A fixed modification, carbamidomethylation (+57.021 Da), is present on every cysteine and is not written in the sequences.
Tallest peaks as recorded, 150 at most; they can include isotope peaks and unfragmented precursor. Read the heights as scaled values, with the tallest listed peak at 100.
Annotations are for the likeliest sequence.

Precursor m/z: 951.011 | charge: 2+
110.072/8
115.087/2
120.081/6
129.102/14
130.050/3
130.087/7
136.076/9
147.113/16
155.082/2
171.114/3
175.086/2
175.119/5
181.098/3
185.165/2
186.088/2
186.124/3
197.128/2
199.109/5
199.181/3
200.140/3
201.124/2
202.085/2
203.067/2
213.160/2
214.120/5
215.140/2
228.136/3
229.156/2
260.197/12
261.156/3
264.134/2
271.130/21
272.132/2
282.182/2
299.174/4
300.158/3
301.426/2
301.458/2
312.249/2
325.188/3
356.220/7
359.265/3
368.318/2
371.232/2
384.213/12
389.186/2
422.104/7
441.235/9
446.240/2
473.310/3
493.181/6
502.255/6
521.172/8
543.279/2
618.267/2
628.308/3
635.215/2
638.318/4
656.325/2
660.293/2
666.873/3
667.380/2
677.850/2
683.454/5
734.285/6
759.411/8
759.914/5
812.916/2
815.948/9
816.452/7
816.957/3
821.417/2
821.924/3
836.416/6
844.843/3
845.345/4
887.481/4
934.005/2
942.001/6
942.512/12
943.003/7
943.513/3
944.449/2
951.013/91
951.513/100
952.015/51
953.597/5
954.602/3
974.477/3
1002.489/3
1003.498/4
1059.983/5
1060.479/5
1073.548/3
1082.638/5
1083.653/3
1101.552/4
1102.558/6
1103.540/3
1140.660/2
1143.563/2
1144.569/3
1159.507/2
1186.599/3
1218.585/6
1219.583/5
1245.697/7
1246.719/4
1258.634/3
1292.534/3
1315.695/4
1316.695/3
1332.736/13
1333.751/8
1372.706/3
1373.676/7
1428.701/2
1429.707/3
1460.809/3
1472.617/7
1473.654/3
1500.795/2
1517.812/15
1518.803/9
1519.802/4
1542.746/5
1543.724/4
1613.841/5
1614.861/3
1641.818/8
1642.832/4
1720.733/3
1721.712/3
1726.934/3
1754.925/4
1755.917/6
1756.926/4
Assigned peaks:
y1-H2O: 129.102
y1-NH3: 130.087
Y immonium: 136.076
y1: 147.113
internal-IG: 171.114
internal-VL-CO: 185.165
internal-GQ: 186.088
internal-NV-CO: 186.124
internal-LN-CO: 200.140
internal-VL: 213.160
internal-NV: 214.120
internal-LN: 228.136
y2: 260.197
b2: 271.130
b2 13C: 272.132
internal-IGQ: 299.174
internal-EIG: 300.158
internal-PLN: 325.188
a3: 356.220
y3: 359.265
b3: 384.213
b4: 441.235
y4: 473.310
b6-H2O: 638.318
b6: 656.325
y11++: 666.873
y11++ 13C: 667.380
y6: 683.454
y13++: 759.411
y13++ 13C: 759.914
b14-NH3++: 812.916
y14++: 815.948
y14++ 13C: 816.452
y14++ 13C2: 816.957
b14++: 821.417
b14++ 13C: 821.924
precursor-H2O++: 942.001
precursor-NH3++: 942.512
precursor++: 951.013
precursor++ 13C: 951.513
precursor++ 13C2: 952.015
y8: 953.597
y8 13C: 954.602
y9: 1082.638
b10: 1218.585
b10 13C: 1219.583
y10: 1245.697
y11-NH3: 1315.695
y11-NH3 13C: 1316.695
y11: 1332.736
y11 13C: 1333.751
b12: 1428.701
b12 13C: 1429.707
y12: 1460.809
y13-NH3: 1500.795
y13: 1517.812
y13 13C: 1518.803
y13 13C2: 1519.802
b13: 1542.746
y14-NH3: 1613.841
b14: 1641.818
b14 13C: 1642.832
b15: 1754.925
b15 13C: 1755.917
b15 13C2: 1756.926
Sequence: [Formyl]-IEIGQSYENRPLNVLK
Confidence in the match: highly likely, 90%
Other contenders: n/a
PTMs: formylation on the N-terminus | Calculated monoisotopic mass: 1900.0054 Da | Intensity explained: 71% | Backbone bonds with an ion: 12 of 15 | From protein: Carboxypeptidase A1 (cpa1, Q4VBJ2) | Protein's organism: Danio rerio | Neutral mass: 1900.007 Da | Stretches of unproven order: I1-E2, N9-R10, P11-L12

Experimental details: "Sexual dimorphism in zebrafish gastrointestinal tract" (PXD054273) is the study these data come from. The sample was obtained from Danio rerio. Digestion protease: trypsin. Acquisition details: instrument Q Exactive HF, fragmentation HCD.